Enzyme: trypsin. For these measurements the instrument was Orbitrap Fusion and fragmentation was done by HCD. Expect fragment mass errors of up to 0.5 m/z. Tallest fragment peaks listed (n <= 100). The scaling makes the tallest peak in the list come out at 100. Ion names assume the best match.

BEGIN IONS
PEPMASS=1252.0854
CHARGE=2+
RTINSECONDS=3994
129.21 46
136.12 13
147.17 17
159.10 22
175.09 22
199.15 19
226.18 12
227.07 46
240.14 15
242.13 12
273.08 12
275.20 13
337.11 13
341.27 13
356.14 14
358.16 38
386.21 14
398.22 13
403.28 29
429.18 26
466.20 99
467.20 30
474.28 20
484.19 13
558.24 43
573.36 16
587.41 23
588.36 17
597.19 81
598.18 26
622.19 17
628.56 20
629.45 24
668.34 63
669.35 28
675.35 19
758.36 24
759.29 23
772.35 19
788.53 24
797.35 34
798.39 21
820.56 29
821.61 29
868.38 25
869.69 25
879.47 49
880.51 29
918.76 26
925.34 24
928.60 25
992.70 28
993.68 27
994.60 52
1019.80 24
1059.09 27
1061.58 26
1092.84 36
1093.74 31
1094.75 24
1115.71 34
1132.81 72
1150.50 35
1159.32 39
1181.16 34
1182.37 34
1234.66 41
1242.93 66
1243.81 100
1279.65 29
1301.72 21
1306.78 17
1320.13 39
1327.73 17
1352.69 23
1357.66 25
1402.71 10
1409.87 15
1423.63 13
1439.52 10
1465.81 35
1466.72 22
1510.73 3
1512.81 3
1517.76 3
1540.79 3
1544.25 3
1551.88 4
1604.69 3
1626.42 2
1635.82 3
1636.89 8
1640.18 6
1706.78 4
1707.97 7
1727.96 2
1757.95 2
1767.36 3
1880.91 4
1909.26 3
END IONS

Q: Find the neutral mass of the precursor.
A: Taking the proton mass 1.00728 off the m/z and then multiplying by 2 gives 2502.156 Da.

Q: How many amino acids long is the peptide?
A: Length: 23 residues.

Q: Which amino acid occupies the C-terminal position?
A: Lysine, i.e. K.

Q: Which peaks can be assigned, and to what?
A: 147.17 -> y_1 | 275.20 -> y_2 | 403.28 -> y_3 | 474.28 -> y_4 | 587.41 -> y_5 | 879.47 -> y_7 | 994.60 -> y_8 | 1150.50 -> y_10 | 1279.65 -> y_11 | 1465.81 -> y_13 | 1635.82 -> y_15 | 1706.78 -> y_16 | 918.76 -> y_17++ | 1019.80 -> y_19++ | 1132.81 -> y_21++ | 240.14 -> b_2 | 337.11 -> b_3 | 466.20 -> b_4 | 597.19 -> b_5 | 668.34 -> b_6 | 797.35 -> b_7 | 868.38 -> b_8 | 925.34 -> b_9 | 129.21 -> y_1-H2O | 386.21 -> y_3-NH3 | 1242.93 -> prec-H2O++ | 136.12 -> imm Y | 467.20 -> b_4 iso1 | 598.18 -> b_5 iso1 | 669.35 -> b_6 iso1 | 798.39 -> b_7 iso1 | 880.51 -> y_7 iso1 | 1466.72 -> y_13 iso1

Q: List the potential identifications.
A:
1. (-17.03)-QQPEMAEAGLGEEGVDYELAQKK | confident, 99%

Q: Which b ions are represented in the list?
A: b2, b3, b4, b5, b6, b7, b8 and b9.

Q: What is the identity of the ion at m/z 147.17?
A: m/z 147.17 = y_1; the last residue (K), charge 1+.